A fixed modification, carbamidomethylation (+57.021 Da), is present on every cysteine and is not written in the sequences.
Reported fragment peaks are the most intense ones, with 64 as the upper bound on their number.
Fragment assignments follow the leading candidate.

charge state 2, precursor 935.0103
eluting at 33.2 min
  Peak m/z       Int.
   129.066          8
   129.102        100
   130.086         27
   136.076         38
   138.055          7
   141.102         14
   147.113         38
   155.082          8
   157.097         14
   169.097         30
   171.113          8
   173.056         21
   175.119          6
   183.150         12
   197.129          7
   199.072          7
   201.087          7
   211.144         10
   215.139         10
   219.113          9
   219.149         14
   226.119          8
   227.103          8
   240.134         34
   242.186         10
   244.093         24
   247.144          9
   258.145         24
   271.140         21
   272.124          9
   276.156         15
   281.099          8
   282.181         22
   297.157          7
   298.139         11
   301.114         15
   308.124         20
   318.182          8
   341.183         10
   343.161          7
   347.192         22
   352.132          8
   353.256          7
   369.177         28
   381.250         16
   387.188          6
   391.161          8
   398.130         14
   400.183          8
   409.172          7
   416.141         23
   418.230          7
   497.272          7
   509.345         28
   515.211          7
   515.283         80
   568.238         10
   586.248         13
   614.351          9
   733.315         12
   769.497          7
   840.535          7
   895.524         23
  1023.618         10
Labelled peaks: 147.113 y1 | 276.156 y2 | 347.192 y3 | 418.230 y4 | 515.283 y5 | 614.351 y6 | 895.524 y9 | 1023.618 y10 | 173.056 b2 | 244.093 b3 | 301.114 b4 | 416.141 b5 | 515.211 b6 | 586.248 b7 | 733.315 b8 | 129.102 y1-H2O | 130.086 y1-NH3 | 258.145 y2-H2O | 497.272 y5-H2O | 398.130 b5-H2O | 568.238 b7-H2O | 240.134 int PAA | 272.124 int GDV | 282.181 int PLA | 318.182 int VAF | 343.161 int AGDV | 369.177 int PAAE | 381.250 int PLAV
Best hit: DGAGDVAFIKPLAVPAAEK - confident
Modified residues: none
Molecular formula: C85H137N21O26
Precursor mass error: +0.9 ppm
Bonds covered: 15 of 18
Residues the ladder does not order: D1-G2, P11-A13

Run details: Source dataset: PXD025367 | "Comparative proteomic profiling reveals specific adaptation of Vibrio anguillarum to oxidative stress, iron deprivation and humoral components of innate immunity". Experimental condition: organism: Vibrio anguillarum. Peptides were generated by digestion with trypsin. MS2 spectra: HCD, acquired on Q Exactive.